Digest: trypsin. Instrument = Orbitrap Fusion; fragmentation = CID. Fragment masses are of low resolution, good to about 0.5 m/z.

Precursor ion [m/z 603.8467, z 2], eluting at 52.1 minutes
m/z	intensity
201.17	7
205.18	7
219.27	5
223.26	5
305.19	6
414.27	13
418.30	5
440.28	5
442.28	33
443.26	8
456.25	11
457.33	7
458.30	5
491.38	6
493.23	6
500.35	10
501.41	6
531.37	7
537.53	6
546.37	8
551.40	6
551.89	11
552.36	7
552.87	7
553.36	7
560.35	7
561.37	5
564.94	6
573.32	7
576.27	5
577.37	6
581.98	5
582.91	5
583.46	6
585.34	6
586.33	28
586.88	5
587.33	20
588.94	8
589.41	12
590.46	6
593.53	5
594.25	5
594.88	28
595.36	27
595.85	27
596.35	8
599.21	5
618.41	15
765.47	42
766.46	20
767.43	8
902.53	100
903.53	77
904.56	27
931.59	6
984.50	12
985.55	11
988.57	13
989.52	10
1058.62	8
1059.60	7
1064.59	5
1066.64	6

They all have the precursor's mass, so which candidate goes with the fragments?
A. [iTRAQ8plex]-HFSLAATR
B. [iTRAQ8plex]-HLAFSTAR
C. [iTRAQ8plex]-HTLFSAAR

Choice A, [iTRAQ8plex]-HFSLAATR.

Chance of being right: 98%
Annotated peaks:
m/z 414.27: a1
m/z 418.30: y4
m/z 442.28: b1
m/z 443.26: b1 13C
m/z 531.37: y5
m/z 589.41: b2
m/z 590.46: b2 13C
m/z 594.88: p-H2O++
m/z 618.41: y6
m/z 765.47: y7
m/z 766.46: y7 13C
m/z 931.59: b6